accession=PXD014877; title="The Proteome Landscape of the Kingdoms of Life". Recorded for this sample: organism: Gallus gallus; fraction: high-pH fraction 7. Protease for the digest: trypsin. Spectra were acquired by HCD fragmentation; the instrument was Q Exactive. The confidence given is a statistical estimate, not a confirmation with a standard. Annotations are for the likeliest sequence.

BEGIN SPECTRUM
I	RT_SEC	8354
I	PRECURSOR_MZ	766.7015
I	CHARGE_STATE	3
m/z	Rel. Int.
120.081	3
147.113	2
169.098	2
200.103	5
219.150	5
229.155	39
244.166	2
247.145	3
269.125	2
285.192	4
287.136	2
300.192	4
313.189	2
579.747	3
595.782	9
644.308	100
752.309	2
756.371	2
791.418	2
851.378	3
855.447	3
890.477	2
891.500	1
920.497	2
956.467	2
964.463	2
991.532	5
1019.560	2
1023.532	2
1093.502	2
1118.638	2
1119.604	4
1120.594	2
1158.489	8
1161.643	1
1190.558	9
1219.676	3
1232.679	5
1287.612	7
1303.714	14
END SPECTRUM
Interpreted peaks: y9 1158.489, y9^2+ 579.747, b6 756.371, b7 +V 855.447, y2-NH3 287.136, b9-H2O 1023.532, imm(F) 120.081
Candidates:
1) K[Carbamidomethyl]PVVDC[Carbamidomethyl]VVSVPC[Carbamidomethyl]FYTDAER: speculative